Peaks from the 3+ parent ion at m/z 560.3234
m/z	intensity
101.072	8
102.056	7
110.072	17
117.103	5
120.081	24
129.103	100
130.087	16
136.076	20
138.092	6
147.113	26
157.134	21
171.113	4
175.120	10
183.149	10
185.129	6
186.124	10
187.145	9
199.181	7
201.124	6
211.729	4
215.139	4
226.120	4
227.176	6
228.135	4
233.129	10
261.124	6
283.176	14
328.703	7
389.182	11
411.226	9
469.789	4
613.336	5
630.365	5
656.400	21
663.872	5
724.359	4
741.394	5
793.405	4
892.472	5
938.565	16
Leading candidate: (-17.03)-QLKPYQPGKPIEAVK
Confidence: very likely, 90%
PTMs: cyclisation to pyroglutamate on the N-terminus
Mass error: +1.8 ppm
Share of listed intensity explained: 59%
Bond coverage: 5 of 14
Species: Bacillus subtilis
Observed mass: 1677.948 Da
Marked peaks:
immonium Q	101.072
immonium E	102.056
y1-H2O	129.103
y1-NH3	130.087
immonium Y	136.076
y1	147.113
PGK internal	283.176
y6²⁺	328.703
PYQ internal	389.182
PIEA internal	411.226
y9²⁺	469.789
b5	613.336
y6	656.400
y12²⁺	663.872
b6	741.394
y9	938.565

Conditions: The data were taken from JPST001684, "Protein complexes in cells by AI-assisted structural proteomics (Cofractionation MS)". Sampled organism(s): Bacillus subtilis subsp. subtilis str. 168. Recorded for this sample: strain: 168. For digestion, trypsin was used. Measurements were performed with Q Exactive as the instrument.